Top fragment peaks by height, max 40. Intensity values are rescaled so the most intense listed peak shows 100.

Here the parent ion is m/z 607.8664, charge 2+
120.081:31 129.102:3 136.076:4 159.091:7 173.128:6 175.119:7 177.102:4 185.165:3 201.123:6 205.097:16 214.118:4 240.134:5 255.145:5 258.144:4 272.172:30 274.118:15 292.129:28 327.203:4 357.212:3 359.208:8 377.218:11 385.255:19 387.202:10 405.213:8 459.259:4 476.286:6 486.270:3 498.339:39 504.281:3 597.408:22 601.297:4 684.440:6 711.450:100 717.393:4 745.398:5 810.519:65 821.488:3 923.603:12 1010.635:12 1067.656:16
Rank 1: FGNLVSLVIPR, 95%
Modifications: none
Elemental formula: C57H95N15O14
Precursor mass error: -0.0 ppm
Intensity explained: 32%
What each peak is: 120.081 [imm(F)], 175.119 [y1], 177.102 [a2], 205.097 [b2], 255.145 [y2-17], 272.172 [y2], 327.203 [internal NLV], 385.255 [y3], 597.408 [y5], 601.297 [b6-17], 684.440 [y6], 1010.635 [y9], 1067.656 [y10]

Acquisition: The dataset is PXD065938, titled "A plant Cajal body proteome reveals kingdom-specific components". Sampled organism(s): Nicotiana benthamiana. Sample details: material: leaf nuclear fractions and isolated Cajal bodies; extract: fluorescence-activated sorted nuclei and particles, crosslink reversed; method: label-free, Orbitrap Exploris 480, top20 HCD; pooled peak list. Protease used: trypsin. The software merged each recognised isotope cluster into one peak at charge 1.